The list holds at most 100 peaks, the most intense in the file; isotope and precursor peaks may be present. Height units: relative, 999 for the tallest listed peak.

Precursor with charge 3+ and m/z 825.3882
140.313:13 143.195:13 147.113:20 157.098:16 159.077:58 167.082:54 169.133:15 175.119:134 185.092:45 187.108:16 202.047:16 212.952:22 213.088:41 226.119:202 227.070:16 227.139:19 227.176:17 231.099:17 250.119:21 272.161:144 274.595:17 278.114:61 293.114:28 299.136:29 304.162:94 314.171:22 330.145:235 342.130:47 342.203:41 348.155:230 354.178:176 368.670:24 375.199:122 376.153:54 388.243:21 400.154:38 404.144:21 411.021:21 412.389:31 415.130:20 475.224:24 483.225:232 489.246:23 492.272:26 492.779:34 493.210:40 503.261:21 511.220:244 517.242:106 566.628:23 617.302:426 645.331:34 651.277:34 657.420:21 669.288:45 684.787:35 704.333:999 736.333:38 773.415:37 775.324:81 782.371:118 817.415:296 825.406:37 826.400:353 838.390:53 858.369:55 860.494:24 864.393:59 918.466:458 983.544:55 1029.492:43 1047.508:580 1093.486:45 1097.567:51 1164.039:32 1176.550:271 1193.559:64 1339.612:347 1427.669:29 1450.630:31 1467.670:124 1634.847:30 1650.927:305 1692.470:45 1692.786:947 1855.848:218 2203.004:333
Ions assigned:
| m/z | ion |
|---|---|
| 157.10 | internal PS-CO |
| 159.08 | b2 |
| 167.08 | internal PS-H2O |
| 175.12 | y1 |
| 185.09 | internal PS |
| 213.09 | internal ET-H2O |
| 226.12 | internal PQ |
| 231.10 | internal ET |
| 272.16 | b3 |
| 293.11 | internal YE |
| 304.16 | y2 |
| 330.15 | internal PSY-H2O |
| 348.16 | internal PSY |
| 354.18 | internal PQQ |
| 375.20 | y3 |
| 503.26 | y4 |
| 511.22 | internal PSYY |
| 517.24 | internal YPQQ |
| 617.30 | y5 |
| 704.33 | y6 |
| 736.33 | internal PSYYPQ |
| 775.32 | internal PQQYEE |
| 782.37 | b7 |
| 817.42 | y7 |
| 838.39 | y14-NH3²⁺ |
| 918.47 | y8 |
| 1029.49 | y9-H2O |
| 1047.51 | y9 |
| 1093.49 | y18-NH3²⁺ |
| 1176.55 | y10 |
| 1339.61 | y11 |
| 1467.67 | y12 |
| 1692.79 | y14 |
| 1855.85 | y15 |
| 2203.00 | y18 |
Assignment: SAIPSYYPQQYEETLSNQAER 99%
Mods: none
Theoretical neutral mass: 2473.1397 Da
Precursor mass error: +1.2 ppm
Bond coverage: 16 of 20
Precursor neutral mass: 2473.143 Da

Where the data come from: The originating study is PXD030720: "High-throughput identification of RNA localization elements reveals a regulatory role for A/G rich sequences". This one is from Mus musculus. Protease for the digest: trypsin. The spectra were recorded on Q Exactive HF. These are deconvoluted peaks, so an ion of higher charge, the precursor included, can appear at its 1+ m/z.